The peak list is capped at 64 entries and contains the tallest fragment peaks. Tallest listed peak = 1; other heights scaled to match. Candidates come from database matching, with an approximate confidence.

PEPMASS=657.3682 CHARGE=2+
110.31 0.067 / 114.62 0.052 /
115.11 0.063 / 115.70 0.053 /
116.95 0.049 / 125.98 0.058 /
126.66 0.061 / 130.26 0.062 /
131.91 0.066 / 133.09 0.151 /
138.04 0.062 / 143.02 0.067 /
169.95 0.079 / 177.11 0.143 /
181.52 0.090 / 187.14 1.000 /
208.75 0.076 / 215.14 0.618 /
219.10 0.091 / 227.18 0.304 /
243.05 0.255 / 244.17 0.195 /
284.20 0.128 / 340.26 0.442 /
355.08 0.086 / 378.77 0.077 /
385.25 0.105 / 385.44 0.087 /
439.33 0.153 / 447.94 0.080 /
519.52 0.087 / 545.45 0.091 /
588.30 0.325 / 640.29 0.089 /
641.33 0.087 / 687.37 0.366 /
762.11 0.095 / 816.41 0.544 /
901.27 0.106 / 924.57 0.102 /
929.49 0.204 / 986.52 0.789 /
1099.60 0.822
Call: TILGIEVSQEPK (prob. 99%)
Molecular formula: C58H100N14O20 | Explained intensity: 63% | Bond coverage: 7 of 11 | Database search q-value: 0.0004 | Neutral mass: 1312.722 Da | Residues whose order the peaks leave open: T1-I2, S8-E10, P11-K12
Fragment annotation: 244.17 is y2+, 588.30 is y5+, 687.37 is y6+, 816.41 is y7+, 929.49 is y8+, 986.52 is y9+, 1099.60 is y10+, 215.14 is b2+, 385.25 is b4+, 187.14 is a2+, 227.18 is IL internal, 284.20 is ILG internal

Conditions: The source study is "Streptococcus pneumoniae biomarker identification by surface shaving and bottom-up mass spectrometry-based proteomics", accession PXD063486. This one is from Streptococcus pneumoniae. Cells grown 18 h on Columbia blood agar, washed in PBS, immobilised in LPI flow cells, surface-shaved with trypsin 20 min, overnight digestion, desalted; nanoLC C18, 90 min gradient, Orbitrap DDA HCD, label-free quantification. Recorded for this sample: strain: CCUG 17113; material: intact cells (surface-shaved peptides); medium: Columbia agar with 5% horse blood; time: 18 h (stationary phase); extract: trypsin surface shaving; method: Orbitrap Fusion Lumos, DDA. The enzyme used for digestion was trypsin.